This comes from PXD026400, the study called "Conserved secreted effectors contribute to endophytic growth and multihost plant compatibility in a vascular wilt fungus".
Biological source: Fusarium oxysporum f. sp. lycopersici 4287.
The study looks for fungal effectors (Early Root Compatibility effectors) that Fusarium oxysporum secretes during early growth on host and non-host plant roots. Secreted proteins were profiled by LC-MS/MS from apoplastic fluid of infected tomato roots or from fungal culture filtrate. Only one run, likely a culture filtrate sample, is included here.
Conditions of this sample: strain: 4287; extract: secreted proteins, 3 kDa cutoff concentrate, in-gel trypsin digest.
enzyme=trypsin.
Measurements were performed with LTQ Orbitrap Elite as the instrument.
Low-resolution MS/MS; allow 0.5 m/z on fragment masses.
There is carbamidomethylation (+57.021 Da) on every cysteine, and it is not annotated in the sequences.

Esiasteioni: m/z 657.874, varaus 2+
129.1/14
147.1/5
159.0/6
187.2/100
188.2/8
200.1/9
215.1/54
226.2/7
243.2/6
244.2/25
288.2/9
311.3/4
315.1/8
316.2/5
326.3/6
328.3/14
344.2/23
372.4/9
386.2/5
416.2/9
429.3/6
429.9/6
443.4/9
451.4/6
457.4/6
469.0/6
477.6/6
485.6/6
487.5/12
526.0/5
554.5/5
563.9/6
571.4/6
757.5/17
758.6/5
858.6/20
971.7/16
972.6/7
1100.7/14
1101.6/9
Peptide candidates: {"TLEITWQAKPK": "99%"}
Molecular formula: C61H99N15O17; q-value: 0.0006; Protein: Yeast cell wall synthesis Kre9/Knh1-like N-terminal domain-containing protein (FOXG_00636, A0A0J9U9I9); Location: 41-51; Measured neutral mass: 1313.733 Da
Fragment ions:
* 129.1 = y1-H2O
* 147.1 = y1
* 187.2 = a2
* 215.1 = b2
* 226.2 = y2-H2O
* 244.2 = y2
* 326.3 = b3-H2O
* 344.2 = b3
* 372.4 = y3
* 429.3 = a4
* 429.9 = y7^2
* 443.4 = y4
* 457.4 = b4
* 554.5 = y5-NH3
* 571.4 = y5
* 757.5 = y6
* 758.6 = y6 iso1
* 858.6 = y7
* 971.7 = y8
* 972.6 = y8 iso1
* 1100.7 = y9
* 1101.6 = y9 iso1